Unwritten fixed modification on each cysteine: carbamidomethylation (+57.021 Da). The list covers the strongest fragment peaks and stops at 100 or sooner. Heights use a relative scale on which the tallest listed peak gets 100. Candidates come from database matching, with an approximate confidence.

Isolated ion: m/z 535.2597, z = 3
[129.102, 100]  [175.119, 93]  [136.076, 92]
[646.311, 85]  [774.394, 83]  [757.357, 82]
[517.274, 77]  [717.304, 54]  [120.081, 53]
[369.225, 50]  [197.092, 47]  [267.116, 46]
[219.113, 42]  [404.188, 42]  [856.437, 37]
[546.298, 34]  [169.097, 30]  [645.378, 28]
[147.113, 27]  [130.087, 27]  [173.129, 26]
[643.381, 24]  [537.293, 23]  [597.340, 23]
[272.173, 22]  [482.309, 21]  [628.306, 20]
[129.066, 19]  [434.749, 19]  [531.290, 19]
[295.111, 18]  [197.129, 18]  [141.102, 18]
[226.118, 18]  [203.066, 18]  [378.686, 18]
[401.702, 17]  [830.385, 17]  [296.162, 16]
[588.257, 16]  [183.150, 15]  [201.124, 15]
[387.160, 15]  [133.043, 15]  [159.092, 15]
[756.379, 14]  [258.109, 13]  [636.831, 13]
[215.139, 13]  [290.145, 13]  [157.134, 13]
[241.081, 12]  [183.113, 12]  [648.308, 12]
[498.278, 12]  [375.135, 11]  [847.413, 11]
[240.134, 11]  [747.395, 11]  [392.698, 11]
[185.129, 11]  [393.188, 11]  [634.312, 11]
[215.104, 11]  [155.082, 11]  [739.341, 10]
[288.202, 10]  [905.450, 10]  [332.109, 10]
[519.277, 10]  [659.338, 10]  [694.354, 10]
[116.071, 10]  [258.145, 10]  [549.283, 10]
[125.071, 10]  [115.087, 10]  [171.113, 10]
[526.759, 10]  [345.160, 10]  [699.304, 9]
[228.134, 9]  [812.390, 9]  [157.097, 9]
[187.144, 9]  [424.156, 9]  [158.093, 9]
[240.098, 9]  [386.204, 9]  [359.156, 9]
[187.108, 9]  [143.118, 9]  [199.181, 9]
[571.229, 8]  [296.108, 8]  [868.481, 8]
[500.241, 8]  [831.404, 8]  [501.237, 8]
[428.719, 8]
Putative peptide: SN[Deamidated]EKQELQELNDR
Confidence in the match: 0.98
Precursor mass error: +5.4 ppm
Observed mass: 1602.757 Da
Residues whose order the peaks leave open: S1-N2, K4-Q5
Annotation:
175.12	y(1)
646.31	y(5)
517.27	y(4)
717.30	b(6)
404.19	y(3)
628.31	y(5)-H2O
203.07	b(2)
378.69	y(6)-H2O 2+
830.39	b(7)
588.26	b(5)
387.16	y(3)-NH3
636.83	y(10) 2+
290.15	y(2)
332.11	b(3)
158.09	y(1)-NH3
386.20	EKQ internal
359.16	b(6) 2+
571.23	b(5)-NH3
500.24	y(4)-NH3

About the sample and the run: Organisms in this study: Homo sapiens and Mus musculus. Recorded for this sample: strain: hiPSC-derived induced neurons; material: induced neurons; time: 3 weeks; extract: postsynaptic density fraction. Digestion protease: trypsin. Spectra were recorded on Q Exactive using HCD fragmentation.